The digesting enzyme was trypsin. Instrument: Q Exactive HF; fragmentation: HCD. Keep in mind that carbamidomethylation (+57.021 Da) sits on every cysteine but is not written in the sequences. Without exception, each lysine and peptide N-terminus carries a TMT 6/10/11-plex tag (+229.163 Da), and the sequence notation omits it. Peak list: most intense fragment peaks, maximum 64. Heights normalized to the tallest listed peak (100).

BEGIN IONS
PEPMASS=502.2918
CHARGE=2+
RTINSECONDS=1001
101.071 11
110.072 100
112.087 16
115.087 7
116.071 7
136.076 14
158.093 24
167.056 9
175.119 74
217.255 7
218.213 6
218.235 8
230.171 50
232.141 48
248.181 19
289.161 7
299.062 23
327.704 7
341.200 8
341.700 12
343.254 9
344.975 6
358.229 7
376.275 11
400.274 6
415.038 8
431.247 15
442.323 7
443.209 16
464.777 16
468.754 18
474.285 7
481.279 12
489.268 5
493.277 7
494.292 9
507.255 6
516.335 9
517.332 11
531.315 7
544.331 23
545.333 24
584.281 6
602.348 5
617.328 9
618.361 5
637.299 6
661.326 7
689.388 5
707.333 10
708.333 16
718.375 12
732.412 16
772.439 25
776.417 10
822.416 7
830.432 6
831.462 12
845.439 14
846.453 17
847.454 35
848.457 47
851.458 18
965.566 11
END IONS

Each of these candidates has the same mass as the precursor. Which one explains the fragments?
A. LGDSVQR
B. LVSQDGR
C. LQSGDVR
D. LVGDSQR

The answer is B.

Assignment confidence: 0.85
Annotated peaks: 175.119 = y1, 232.141 = y2, 661.326 = y6, 343.254 = b1, 442.323 = b2, 772.439 = b5, 158.093 = y1-NH3, 101.071 = imm Q, 112.087 = imm R-NH3, 230.171 = tag ion